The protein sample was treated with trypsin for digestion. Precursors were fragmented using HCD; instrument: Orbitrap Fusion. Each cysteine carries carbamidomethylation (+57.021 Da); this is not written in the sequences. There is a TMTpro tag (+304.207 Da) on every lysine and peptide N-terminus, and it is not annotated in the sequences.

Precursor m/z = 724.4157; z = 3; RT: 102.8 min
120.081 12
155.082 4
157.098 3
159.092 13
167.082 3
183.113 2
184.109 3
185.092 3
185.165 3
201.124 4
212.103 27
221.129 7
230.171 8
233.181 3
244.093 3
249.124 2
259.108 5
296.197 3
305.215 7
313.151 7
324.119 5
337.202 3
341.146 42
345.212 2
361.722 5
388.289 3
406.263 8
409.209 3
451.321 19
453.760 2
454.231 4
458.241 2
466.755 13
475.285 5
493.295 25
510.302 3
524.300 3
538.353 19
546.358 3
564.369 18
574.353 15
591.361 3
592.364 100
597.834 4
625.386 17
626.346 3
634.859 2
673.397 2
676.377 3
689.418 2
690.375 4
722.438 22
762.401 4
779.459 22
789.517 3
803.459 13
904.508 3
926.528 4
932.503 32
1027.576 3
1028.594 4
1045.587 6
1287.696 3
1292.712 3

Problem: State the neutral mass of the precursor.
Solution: (m/z − 1.00728) × 3 = 2170.225 Da.

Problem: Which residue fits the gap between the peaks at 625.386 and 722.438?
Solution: The interval measures 97.052 and matches proline (P), residue mass 97.053.

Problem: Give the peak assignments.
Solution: 451.321: y1, 538.353: y2, 625.386: y3, 722.438: y4, 361.722: y4^2+, 779.459: y5, 926.528: y6, 1027.576: y7, 406.263: b1, 493.295: b2, 592.364: b3, 689.418: b4, 803.459: b5, 932.503: b6, 1045.587: b7, 676.377: y10-NH3^2+, 475.285: b2-H2O, 574.353: b3-H2O, 564.369: a3, 904.508: a6, 155.082: GP internal, 157.098: PS-CO internal, 167.082: PS-H2O internal, 183.113: VT-H2O internal, 184.109: PN-CO internal, 185.092: PS internal, 201.124: VT internal, 212.103: PN internal, 221.129: TF-CO internal, 244.093: NE internal, 249.124: TF internal, 341.146: PNE internal, 454.231: PNEL internal, 120.081: immonium F, 305.215: intact tag

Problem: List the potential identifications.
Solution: TSVPNELVTFGPSSK
Posterior probability: 99%

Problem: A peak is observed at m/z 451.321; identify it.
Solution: The ion y1 gives the peak at m/z 451.321; it corresponds to the last residue (K), charge 1+.

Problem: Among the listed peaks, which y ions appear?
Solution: y1, y2, y3, y4, y5, y6 and y7.

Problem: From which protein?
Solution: Protocadherin Fat 2 (Fat2, O88277), residues 4124 to 4138 (shared; other genes: 1).

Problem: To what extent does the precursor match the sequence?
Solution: Computed m/z 724.4116, giving +5.6 ppm error.